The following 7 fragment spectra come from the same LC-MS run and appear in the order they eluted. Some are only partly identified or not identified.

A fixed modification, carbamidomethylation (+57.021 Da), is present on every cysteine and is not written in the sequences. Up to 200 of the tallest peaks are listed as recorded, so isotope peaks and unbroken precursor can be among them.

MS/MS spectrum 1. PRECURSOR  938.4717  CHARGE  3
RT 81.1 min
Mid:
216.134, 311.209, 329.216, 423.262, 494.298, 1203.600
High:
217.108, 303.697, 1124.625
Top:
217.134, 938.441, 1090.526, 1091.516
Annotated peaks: 1090.53 -> y10+; 1124.63 -> b10+; 216.13 -> b2+; 423.26 -> y3+; 329.22 -> b3+; 1203.60 -> y11+; 494.30 -> y4+; 311.21 -> b3-H2O+
Ranked matches:
#1 SKILVFGHQNPDSDAIGSSMAYAYLK at M+1 (prob. 90%)
Chemical formula: C126H194N32O39S
Protein: Probable manganese-dependent inorganic pyrophosphatase (ppaC, O68579)
Precursor neutral mass: 2812.393 Da (M+1 peak)

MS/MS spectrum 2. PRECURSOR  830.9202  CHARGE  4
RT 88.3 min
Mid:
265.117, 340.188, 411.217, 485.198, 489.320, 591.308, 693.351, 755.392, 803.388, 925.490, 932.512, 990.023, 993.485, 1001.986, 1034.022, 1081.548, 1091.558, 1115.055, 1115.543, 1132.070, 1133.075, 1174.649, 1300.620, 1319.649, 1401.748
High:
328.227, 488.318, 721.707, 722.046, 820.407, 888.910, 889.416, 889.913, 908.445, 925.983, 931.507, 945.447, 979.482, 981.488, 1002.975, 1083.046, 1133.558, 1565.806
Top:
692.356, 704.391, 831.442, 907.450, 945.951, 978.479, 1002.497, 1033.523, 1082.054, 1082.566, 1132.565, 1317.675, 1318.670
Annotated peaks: 1317.68 -> y12+; 907.45 -> y8+; 692.36 -> y6+; 1318.67 -> y12+ M+1; 978.48 -> y9+; 945.95 -> b16++ M+1; 889.42 -> b15++ M+1; 945.45 -> b16++; 888.91 -> b15++; 820.41 -> y7+; 979.48 -> y9+ M+1; 889.91 -> b15++ M+2; 908.45 -> y8+ M+1; 591.31 -> y5+; 1115.06 -> b19++; 1091.56 -> y10+; 340.19 -> internal-IPE; 1300.62 -> y12-NH3+; 993.49 -> b17-NH3++; 1001.99 -> b17++; 803.39 -> y7-NH3+; 265.12 -> a2+
Ranked matches:
#1 EYDKANSEKVEHFAQIIPEIASQTSSLER at M+1 (prob. 90%)
Chemical formula: C144H227N39O51
Protein: Ribonuclease R (rnr, A0AAX1K3B3)
Precursor neutral mass: 3319.652 Da (M+1 peak)

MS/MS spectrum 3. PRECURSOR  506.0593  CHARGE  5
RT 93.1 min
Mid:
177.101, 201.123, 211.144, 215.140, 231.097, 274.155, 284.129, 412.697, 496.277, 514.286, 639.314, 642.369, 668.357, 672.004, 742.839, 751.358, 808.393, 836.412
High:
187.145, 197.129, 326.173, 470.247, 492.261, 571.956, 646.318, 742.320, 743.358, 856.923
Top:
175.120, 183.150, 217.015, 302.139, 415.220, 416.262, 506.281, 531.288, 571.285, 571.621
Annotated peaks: none
Ranked matches: unassigned
Precursor neutral mass: 2525.260 Da

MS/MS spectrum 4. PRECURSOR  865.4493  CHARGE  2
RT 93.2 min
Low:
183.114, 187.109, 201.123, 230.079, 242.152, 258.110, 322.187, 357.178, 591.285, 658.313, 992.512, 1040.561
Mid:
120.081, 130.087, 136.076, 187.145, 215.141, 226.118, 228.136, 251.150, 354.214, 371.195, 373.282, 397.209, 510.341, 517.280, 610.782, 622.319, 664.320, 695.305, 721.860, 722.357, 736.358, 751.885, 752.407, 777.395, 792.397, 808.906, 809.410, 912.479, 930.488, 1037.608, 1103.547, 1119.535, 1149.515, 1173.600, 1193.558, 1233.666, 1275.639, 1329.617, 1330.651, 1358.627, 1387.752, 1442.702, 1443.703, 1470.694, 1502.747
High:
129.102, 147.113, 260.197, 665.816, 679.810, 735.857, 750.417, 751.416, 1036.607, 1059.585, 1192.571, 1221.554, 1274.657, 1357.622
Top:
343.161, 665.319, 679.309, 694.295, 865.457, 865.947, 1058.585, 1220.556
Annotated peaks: 1220.56 -> b11+; 694.30 -> b6+; 679.31 -> b12++; 343.16 -> b3+; 129.10 -> y1-H2O+; 1221.55 -> b11+ M+1; 735.86 -> b13++; 679.81 -> b12++ M+1; 1036.61 -> y9+; 1274.66 -> y11+; 1357.62 -> b12+; 1192.57 -> a11+; 260.20 -> y2+; 147.11 -> y1+; 736.36 -> b13++ M+1; 1173.60 -> y10+; 1470.69 -> b13+; 373.28 -> y3+; 510.34 -> y4+; 808.91 -> y14++; 1358.63 -> b12+ M+1; 187.15 -> internal-LT-CO; 1037.61 -> y9+ M+1; 251.15 -> internal-HL; 1149.52 -> b10+; 215.14 -> internal-LT; 695.31 -> b6+ M+1; 809.41 -> y14++ M+1; 792.40 -> b14++; 1443.70 -> a13+ M+1; 130.09 -> y1-NH3+; 1329.62 -> a12+; 751.89 -> y13++; 1502.75 -> y13+; 228.14 -> b2+; 664.32 -> internal-PNMLAH; 1442.70 -> a13+; 1387.75 -> y12+; 322.19 -> internal-LAH; 230.08 -> internal-ND
Ranked matches:
#1 INDLTDPNMLAHLLK plus a sodium ion in place of a proton (+21.982 Da), site not determined (prob. 90%)
Protein: Glyceraldehyde-3-phosphate dehydrogenase (gapC, Q8DVV3)
Precursor neutral mass: 1728.884 Da

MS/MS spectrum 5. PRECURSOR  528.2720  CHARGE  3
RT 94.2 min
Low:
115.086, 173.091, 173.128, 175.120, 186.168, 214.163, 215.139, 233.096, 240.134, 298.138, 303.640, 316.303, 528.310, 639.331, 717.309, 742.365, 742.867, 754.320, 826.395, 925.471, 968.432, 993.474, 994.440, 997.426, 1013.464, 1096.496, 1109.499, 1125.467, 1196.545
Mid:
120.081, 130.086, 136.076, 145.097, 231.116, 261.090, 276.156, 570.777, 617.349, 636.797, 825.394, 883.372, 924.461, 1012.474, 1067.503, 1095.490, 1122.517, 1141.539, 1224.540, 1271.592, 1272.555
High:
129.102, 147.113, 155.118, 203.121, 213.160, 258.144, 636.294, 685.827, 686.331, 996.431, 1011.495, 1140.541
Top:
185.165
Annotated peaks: 185.17 -> a2+; 1140.54 -> y10+; 213.16 -> b2+; 1011.50 -> y9+; 203.12 -> internal-VM-CO; 685.83 -> y12++; 636.29 -> y11++; 147.11 -> y1+; 129.10 -> y1-H2O+; 258.14 -> y2-H2O+; 686.33 -> y12++ M+1; 1271.59 -> y11+; 825.39 -> y7+; 130.09 -> y1-NH3+; 1141.54 -> y10+ M+1; 636.80 -> y11++ M+1; 231.12 -> internal-VM; 1067.50 -> a10+; 276.16 -> y2+; 261.09 -> internal-ME; 1122.52 -> y10-H2O+; 1095.49 -> b10+; 924.46 -> y8+; 617.35 -> y5+; 570.78 -> y10++; 742.87 -> y13++ M+1; 742.37 -> y13++; 186.17 -> a2+ M+1; 1096.50 -> b10+ M+1; 233.10 -> internal-ME-CO; 925.47 -> y8+ M+1; 214.16 -> b2+ M+1; 993.47 -> y9-H2O+; 826.40 -> y7+ M+1
Ranked matches:
#1 VLVMESVADELVEK + a sodium ion in place of a proton (+21.982 Da) (site open) (prob. 90%)
Protein: NADP-dependent glyceraldehyde-3-phosphate dehydrogenase (gapN, Q59931)
Precursor neutral mass: 1581.794 Da

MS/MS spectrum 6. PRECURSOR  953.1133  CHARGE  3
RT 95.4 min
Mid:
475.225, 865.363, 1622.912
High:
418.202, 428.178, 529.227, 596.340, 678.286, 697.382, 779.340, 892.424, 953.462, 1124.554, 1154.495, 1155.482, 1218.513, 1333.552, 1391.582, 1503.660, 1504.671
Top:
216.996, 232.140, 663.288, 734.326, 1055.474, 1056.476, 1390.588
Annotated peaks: 1390.59 -> y12+; 1055.47 -> y9+; 1056.48 -> y9+ M+1; 779.34 -> y7+; 596.34 -> b6+; 1503.66 -> y13+; 892.42 -> y8+; 428.18 -> internal-PSQD; 697.38 -> b7+; 1333.55 -> y11+; 1391.58 -> y12+ M+1; 1504.67 -> y13+ M+1; 418.20 -> y4+; 678.29 -> y6+; 529.23 -> y5-H2O+; 1124.55 -> b11+
Ranked matches:
#1 DGKPVVTPSQDMVLGN(+0.98)YYLTMEGADR (prob. 85%)
Chemical formula: C123H193N31O43S2
Mass error: -4.5 ppm
Protein: DNA-directed RNA polymerase subunit beta' (rpoC, Q8DS47)
Precursor neutral mass: 2856.318 Da

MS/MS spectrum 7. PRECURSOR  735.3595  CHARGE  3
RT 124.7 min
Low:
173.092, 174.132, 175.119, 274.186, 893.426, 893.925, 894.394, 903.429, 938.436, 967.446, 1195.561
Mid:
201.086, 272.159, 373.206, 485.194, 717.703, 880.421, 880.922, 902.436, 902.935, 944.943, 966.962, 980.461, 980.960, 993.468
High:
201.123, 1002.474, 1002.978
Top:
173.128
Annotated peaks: 173.13 -> a2+; 201.12 -> b2+; 1002.98 -> y19++ M+1; 1002.47 -> y19++; 966.96 -> y18++; 272.16 -> b3+; 993.47 -> y19-H2O++; 902.44 -> y17++; 373.21 -> y3+; 201.09 -> internal-AE; 173.09 -> internal-AE-CO; 1195.56 -> b12+; 893.43 -> y17-H2O++; 893.93 -> y17-H2O++ M+1; 174.13 -> a2+ M+1
Ranked matches:
#1 SLAEGSGLSEIISYALTTPEK with a calcium ion in place of two protons (+37.947 Da) (unlocalised) (prob. 40%)
Precursor neutral mass: 2203.057 Da

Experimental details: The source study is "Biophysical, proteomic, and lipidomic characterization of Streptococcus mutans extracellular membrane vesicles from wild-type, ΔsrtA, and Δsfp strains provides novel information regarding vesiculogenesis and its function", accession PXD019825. The sample was prepared from Streptococcus mutans serotype C. The sample: material: cytoplasmic membrane; medium: Terleckyj defined medium; genotype: srtA deletion. The proteins had been digested by trypsin. For these measurements the instrument was Q Exactive HF.